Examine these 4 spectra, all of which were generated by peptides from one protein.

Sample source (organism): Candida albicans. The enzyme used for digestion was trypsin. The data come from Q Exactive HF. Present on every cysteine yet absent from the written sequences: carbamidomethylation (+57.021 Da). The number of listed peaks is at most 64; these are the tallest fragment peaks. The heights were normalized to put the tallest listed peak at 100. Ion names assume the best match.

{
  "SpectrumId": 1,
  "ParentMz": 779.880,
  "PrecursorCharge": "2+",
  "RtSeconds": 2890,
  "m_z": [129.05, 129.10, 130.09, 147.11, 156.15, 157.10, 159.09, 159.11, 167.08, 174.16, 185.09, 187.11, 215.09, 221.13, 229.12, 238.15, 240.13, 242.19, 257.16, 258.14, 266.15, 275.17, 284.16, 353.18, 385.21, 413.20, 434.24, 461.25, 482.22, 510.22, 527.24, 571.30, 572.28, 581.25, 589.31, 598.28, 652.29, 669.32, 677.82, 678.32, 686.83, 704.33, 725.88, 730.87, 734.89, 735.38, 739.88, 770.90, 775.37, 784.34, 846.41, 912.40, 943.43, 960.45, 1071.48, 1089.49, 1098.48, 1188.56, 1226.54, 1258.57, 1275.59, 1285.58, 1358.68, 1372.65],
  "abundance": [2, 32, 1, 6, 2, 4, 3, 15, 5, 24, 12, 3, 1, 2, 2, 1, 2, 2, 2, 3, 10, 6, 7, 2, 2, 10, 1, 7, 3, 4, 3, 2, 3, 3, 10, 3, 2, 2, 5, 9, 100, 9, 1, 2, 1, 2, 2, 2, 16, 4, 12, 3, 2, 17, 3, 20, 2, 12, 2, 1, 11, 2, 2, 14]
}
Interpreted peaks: y1 +K at 147.11, y2 +Q at 275.17, y3 +W at 461.25, y4 +Q at 589.31, y5 +D at 704.33, y6 +A at 775.37, y7 +A at 846.41, y8 +N at 960.45, y9 +E at 1089.49, y10 +V at 1188.56, y11 +S at 1275.59, y12 +P at 1372.65, y12²⁺ at 686.83, b2 +SV at 187.11, b3 +P at 284.16, y1-H2O at 129.10, y1-NH3 at 130.09, y2-H2O at 257.16, y2-NH3 at 258.14, y4-H2O at 571.30, y4-NH3 at 572.28, y8-NH3 at 943.43, y9-H2O at 1071.48, y11-NH3 at 1258.57, y12-H2O²⁺ at 677.82, y12-NH3²⁺ at 678.32, b3-H2O at 266.15, b4-H2O at 353.18, a2 at 159.11, internal PS-CO at 157.10, internal PS-H2O at 167.08, internal PS at 185.09, internal VE at 229.12, internal PSVE at 413.20, internal PSVEN at 527.24, internal PSVENA at 598.28, immonium W at 159.09
Likeliest peptide: SVPSVENAADQWQK - 0.99

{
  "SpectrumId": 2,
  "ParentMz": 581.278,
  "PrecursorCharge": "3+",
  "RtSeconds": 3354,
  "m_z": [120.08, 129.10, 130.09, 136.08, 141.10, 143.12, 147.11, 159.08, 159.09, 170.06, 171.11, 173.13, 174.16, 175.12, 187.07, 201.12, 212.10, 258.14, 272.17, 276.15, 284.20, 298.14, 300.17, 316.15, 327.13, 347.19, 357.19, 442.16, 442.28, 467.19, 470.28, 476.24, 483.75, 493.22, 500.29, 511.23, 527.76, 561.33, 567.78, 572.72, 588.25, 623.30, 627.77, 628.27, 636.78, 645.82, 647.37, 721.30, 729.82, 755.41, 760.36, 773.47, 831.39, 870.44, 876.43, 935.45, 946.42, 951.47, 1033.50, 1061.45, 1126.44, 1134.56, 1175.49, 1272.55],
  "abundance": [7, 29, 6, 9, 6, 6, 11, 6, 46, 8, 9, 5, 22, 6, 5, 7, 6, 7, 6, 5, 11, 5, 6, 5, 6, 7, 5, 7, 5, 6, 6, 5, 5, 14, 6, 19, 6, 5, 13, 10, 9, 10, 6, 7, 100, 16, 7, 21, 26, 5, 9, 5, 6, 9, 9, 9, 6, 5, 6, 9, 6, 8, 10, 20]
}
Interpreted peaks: y1 +K at 147.11, y2 +E at 276.15, y3 +A at 347.19, y4 +E at 476.24, y5 +F at 623.30, y6 +H at 760.36, y7 +A at 831.39, y8 +D at 946.42, y9 +D at 1061.45, y10 +N at 1175.49, y10²⁺ at 588.25, y11 +P at 1272.55, y11²⁺ at 636.78, y12²⁺ +W at 729.82, b2 +LG at 171.11, b3 +I at 284.20, b4 +W at 470.28, y1-H2O at 129.10, y1-NH3 at 130.09, y2-H2O at 258.14, y11-H2O²⁺ at 627.77, y11-NH3²⁺ at 628.27, y12-NH3²⁺ at 721.30, a2 at 143.12, a4 at 442.28, internal DA-CO at 159.08, internal DA at 187.07, internal PN at 212.10, internal IW-CO at 272.17, internal IW at 300.17, internal PND at 327.13, internal GIW at 357.19, internal PNDD at 442.16, immonium F at 120.08, immonium W at 159.09
Likeliest peptide: LGIWPNDDAHFEAEK - 0.99

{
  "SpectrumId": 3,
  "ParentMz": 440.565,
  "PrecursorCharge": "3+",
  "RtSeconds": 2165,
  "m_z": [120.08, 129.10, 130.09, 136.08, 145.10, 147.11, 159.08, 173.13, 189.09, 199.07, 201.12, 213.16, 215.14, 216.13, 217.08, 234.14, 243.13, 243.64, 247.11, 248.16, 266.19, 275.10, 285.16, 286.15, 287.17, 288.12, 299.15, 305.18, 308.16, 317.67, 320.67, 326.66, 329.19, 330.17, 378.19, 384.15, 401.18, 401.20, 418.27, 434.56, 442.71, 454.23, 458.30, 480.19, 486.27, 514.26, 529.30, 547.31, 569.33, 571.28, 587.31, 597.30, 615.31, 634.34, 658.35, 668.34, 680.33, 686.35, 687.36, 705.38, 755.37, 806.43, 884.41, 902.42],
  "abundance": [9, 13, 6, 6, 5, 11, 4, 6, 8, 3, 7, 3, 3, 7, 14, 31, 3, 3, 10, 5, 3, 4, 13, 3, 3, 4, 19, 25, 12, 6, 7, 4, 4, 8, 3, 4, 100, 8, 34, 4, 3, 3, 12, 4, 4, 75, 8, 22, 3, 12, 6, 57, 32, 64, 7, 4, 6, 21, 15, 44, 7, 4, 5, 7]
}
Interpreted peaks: y1 +K at 147.11, y2 +S at 234.14, y3 +A at 305.18, y4 +L at 418.27, y5 +E at 547.31, y6 +S at 634.34, y6²⁺ at 317.67, y7 +A at 705.38, y8 +T at 806.43, b2 +RE at 286.15, b3 +D at 401.18, b4 +L at 514.26, b5 +T at 615.31, b5²⁺ at 308.16, b6 +A at 686.35, b8 +SE at 902.42, y1-H2O at 129.10, y1-NH3 at 130.09, y2-H2O at 216.13, y3-H2O at 287.17, y4-NH3²⁺ at 201.12, y5-H2O at 529.30, y7-H2O at 687.36, b3-NH3 at 384.15, b5-H2O at 597.30, b5-H2O²⁺ at 299.15, b6-H2O at 668.34, b7-H2O at 755.37, b7-H2O²⁺ at 378.19, b8-H2O at 884.41, b8-H2O²⁺ at 442.71, a4 at 486.27, a5 at 587.31, a6 at 658.35, p-H2O³⁺ at 434.56, internal AS at 159.08, internal SE-CO at 189.09, internal SE-H2O at 199.07, internal LT at 215.14, internal SE at 217.08, internal EL at 243.13, internal ASE at 288.12, internal DLT at 330.17, internal DLTA at 401.20
Likeliest peptide: REDLTASELASK - 0.99

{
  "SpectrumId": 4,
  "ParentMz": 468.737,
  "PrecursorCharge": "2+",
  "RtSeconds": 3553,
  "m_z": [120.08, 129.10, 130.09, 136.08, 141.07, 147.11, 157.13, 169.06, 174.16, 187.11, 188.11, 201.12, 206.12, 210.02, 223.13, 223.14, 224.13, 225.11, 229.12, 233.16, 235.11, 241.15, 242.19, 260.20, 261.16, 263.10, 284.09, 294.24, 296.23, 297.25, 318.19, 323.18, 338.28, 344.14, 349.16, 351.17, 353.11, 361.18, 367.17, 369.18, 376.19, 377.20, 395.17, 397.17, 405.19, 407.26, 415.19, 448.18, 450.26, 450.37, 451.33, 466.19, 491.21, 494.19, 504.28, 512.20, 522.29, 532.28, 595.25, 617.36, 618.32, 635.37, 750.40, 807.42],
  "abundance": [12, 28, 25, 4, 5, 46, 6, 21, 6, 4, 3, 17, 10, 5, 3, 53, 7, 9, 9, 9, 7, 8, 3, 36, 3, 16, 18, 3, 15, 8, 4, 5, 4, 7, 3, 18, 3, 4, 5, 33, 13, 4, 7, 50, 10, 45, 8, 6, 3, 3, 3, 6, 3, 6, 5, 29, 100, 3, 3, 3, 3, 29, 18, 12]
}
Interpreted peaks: y1 +K at 147.11, y2 +L at 260.20, y3 +F at 407.26, y4 +D at 522.29, y5 +L at 635.37, y5²⁺ at 318.19, y6 +D at 750.40, y7 +G at 807.42, b4 at 415.19, y1-H2O at 129.10, y1-NH3 at 130.09, y2-H2O at 242.19, y4-H2O at 504.28, y5-H2O at 617.36, b2-H2O at 169.06, b3-H2O at 284.09, b4-H2O at 397.17, b5-H2O at 512.20, internal DL-CO at 201.12, internal DL at 229.12, internal FL-CO at 233.16, internal DF-CO at 235.11, internal FL at 261.16, internal DF at 263.10, internal DLD at 344.14, internal LDF at 376.19, internal DLDF at 491.21, immonium F at 120.08
Likeliest peptide: EGDLDFLK - 0.99

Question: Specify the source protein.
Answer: Glucan 1,3-beta-glucosidase BGL2 (BGL2, Q5AMT2).

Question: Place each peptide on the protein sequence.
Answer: EGDLDFLK (42-49), LGIWPNDDAHFEAEK (82-96), REDLTASELASK (123-134), SVPSVENAADQWQK (241-254).

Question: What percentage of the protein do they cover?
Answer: Together they cover 49 out of 308 residues (16%).